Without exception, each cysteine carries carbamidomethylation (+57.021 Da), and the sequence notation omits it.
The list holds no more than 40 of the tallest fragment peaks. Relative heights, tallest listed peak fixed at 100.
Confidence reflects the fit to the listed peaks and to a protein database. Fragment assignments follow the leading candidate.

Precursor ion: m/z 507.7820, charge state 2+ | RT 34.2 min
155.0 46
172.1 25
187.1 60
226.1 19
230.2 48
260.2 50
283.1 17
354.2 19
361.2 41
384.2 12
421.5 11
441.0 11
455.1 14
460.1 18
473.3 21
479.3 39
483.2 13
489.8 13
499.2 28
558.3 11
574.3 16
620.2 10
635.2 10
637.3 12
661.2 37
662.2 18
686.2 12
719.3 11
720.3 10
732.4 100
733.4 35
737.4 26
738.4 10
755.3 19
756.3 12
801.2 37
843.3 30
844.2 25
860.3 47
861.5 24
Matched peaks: 260.2: y2+, 361.2: y3+, 460.1: y4+, 574.3: y5+, 661.2: y6+, 732.4: y7+, 860.3: y8+, 479.3: y9++, 155.0: b2+, 283.1: b3+, 354.2: b4+, 755.3: b8+, 637.3: b7-NH3+, 737.4: b8-H2O+, 662.2: y6+ 13C, 733.4: y7+ 13C, 738.4: b8-H2O+ 13C, 756.3: b8+ 13C, 861.5: y8+ 13C
Interpretation: GPQASNVTKL
Match confidence: 99%
Next best: none
Modifications: none | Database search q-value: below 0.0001 | Source protein: Cold shock protein CspA (cspA, D6GPI2) | Location: 57-66 | Organism: Filifactor alocis

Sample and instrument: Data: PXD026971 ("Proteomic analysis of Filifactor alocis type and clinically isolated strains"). The sample derives from Filifactor alocis. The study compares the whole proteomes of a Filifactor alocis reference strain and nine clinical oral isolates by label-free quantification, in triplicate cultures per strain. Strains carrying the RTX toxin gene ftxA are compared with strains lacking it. The sample: material: cells; medium: fastidious anaerobe agar; time: 3 days; extract: tryptic digest (PreOmics iST). Proteins were digested with trypsin. The spectra come from Orbitrap Fusion, and fragmentation was by HCD. Fragment m/z values are accurate only to about 0.5.